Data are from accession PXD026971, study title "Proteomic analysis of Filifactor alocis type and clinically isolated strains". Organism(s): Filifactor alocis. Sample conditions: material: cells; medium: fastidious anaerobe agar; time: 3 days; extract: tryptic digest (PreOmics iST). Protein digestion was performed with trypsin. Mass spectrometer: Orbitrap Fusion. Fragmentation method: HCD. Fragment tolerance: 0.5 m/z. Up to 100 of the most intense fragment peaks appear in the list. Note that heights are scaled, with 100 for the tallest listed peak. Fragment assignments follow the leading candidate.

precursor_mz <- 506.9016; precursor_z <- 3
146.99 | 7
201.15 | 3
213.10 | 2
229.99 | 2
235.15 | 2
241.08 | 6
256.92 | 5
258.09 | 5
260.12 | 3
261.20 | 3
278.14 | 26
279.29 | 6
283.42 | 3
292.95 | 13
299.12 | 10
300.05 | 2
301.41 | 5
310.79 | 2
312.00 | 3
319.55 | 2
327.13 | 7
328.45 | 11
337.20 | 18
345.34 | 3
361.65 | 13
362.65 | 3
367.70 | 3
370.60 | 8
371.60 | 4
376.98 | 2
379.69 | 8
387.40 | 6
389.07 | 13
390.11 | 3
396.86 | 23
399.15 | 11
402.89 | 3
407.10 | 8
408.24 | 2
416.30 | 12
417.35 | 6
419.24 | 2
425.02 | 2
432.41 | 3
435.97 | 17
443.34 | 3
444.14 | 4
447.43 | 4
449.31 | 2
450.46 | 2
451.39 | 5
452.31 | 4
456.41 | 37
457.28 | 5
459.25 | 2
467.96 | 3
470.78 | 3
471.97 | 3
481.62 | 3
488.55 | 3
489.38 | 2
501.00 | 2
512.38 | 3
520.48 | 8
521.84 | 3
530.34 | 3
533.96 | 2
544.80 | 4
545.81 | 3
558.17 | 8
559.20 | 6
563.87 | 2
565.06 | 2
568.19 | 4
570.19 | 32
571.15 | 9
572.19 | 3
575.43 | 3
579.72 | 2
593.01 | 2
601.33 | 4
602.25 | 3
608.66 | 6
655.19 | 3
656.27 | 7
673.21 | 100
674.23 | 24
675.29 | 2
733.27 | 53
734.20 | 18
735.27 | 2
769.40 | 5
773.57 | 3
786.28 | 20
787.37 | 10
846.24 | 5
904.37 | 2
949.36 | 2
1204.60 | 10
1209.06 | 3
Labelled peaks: 146.99 (y(1)), 241.08 (b(2)-NH3), 260.12 (y(2)-H2O), 278.14 (y(2)), 337.20 (b(6) 2+), 389.07 (y(3)-H2O), 407.10 (y(3)), 408.24 (y(3) M+1), 444.14 (b(4)), 558.17 (b(5)), 570.19 (y(4)), 571.15 (y(4) M+1), 655.19 (b(6)-H2O), 673.21 (b(6)), 674.23 (b(6) M+1), 733.27 (y(5)), 734.20 (y(5) M+1), 786.28 (b(7)), 787.37 (b(7) M+1), 949.36 (b(8))
Possible peptides:
1. TREGNDLYYEMK, 99%
Formula: C65H99N17O23S | Calculated monoisotopic mass: 1517.6820 Da | Precursor error: +0.6 ppm | Bond coverage: 8 of 11 | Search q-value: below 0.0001 | Measured neutral mass: 1517.683 Da